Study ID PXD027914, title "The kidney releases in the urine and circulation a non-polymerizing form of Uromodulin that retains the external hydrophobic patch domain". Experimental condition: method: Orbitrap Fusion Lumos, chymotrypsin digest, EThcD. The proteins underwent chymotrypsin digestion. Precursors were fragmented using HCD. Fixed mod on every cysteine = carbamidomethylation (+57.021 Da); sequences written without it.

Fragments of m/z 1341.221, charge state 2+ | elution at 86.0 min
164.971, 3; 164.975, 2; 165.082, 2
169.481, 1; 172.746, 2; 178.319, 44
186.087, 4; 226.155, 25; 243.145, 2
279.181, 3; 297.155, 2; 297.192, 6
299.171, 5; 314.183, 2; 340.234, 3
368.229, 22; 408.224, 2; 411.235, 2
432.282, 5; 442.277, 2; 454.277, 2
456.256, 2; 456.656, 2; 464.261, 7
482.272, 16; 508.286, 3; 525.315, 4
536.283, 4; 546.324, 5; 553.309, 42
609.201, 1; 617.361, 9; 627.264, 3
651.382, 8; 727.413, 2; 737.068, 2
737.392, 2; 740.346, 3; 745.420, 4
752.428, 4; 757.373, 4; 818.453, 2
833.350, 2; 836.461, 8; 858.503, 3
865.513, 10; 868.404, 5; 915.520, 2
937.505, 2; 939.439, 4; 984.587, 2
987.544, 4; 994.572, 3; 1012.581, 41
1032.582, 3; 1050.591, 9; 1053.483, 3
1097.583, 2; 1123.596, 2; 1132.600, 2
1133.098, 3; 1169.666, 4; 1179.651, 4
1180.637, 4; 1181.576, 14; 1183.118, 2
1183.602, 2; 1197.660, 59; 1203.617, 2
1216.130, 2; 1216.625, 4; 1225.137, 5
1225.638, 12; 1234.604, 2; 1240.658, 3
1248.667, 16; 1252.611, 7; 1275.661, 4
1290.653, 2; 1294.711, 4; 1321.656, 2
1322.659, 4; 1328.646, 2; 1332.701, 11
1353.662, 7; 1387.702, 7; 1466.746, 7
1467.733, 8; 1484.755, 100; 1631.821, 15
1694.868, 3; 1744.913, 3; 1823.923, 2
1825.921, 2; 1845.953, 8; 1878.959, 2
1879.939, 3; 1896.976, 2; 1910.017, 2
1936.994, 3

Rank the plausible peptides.
QPKANPTVTLFPPSSEELQANKATL, probability 90%

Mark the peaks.
1484.755 -> y14+, 1197.660 -> b11+, 226.155 -> internal PK, 1631.821 -> y15+, 1225.638 -> b23++ iso1, 1332.701 -> p-NH3++, 1050.591 -> b10+, 617.361 -> y6+, 1467.733 -> y14-NH3+, 1845.953 -> y17+, 836.461 -> b8+, 1387.702 -> y13+, 1466.746 -> y14-H2O+, 297.192 -> internal PKA, 546.324 -> y5+, 432.282 -> y4+, 1225.137 -> b23++, 1275.661 -> b24++, 1216.625 -> b23-NH3++, 1169.666 -> a11+, 186.087 -> internal AN, 1180.637 -> b11-NH3+, 987.544 -> y9+, 745.420 -> y7+, 1294.711 -> b12+, 1179.651 -> b11-H2O+, 1032.582 -> b10-H2O+, 858.503 -> y8+, 1744.913 -> y16+, 627.264 -> internal PPSSEE, 1936.994 -> b18+, 508.286 -> internal PKANP, 1694.868 -> b16+, 937.505 -> b9+, 1823.923 -> b17+, 1216.130 -> b23-H2O++, 411.235 -> internal PKAN, 1290.653 -> y12+, 314.183 -> internal KAN, 1203.617 -> y11+, 408.224 -> b4-NH3+, 818.453 -> b8-H2O+, 737.392 -> b7+, 243.145 -> internal NK, 727.413 -> y7-H2O+

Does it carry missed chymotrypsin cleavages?
2 altogether: after L10 and L18.

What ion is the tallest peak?
The peak at m/z 1484.755 is assigned to y14+, which represents the last 14 residues (PPSSEELQANKATL), charge 1+.

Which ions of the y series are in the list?
y4, y5, y6, y7, y8, y9, y11, y12, y13, y14, y15, y16 and y17.

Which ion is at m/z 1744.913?
At m/z 1744.913: y16+, corresponding to the last 16 residues (LFPPSSEELQANKATL), charge 1+.